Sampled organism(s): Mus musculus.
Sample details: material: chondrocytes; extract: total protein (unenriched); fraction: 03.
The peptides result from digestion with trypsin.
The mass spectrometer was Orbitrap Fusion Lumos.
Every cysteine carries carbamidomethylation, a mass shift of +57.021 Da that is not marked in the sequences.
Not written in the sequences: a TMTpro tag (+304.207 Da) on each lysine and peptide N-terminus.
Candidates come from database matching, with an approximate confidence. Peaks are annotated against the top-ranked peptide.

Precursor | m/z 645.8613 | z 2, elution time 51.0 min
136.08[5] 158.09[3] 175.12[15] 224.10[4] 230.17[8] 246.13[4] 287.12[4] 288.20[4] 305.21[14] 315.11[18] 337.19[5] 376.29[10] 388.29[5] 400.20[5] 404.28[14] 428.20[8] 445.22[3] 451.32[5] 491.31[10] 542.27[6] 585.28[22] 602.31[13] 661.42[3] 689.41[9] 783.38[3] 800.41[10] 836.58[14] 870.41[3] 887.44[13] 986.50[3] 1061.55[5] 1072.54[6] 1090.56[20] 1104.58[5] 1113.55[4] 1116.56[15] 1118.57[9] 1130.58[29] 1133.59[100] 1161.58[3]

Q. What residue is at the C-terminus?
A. Arginine (R)

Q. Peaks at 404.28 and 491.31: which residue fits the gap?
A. Difference 87.03, in line with serine (S) (residue mass 87.03).

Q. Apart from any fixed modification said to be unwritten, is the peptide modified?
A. No, nothing to report.

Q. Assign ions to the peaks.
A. y1 +R at 175.12, y2 +I at 288.20, y5 +PGC at 602.31, y7 +PT at 800.41, y8 +S at 887.44, b1 +V at 404.28, b2 +S at 491.31, b4 +PT at 689.41, y1-NH3 at 158.09, y5-NH3 at 585.28, y7-NH3 at 783.38, y8-NH3 at 870.41, a1 at 376.29, a4 at 661.42, internal-PGC at 315.11, internal-PGCI at 428.20, tag ion at 305.21

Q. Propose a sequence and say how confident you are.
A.
  VSPTPGCIR	confident

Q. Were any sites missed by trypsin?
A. No.

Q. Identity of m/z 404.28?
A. m/z 404.28 = b1; the first residue (V), charge 1+.

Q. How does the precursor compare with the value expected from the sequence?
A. The m/z should be 645.8616 in theory, so the error is -0.5 ppm.

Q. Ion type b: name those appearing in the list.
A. b1, b2 and b4.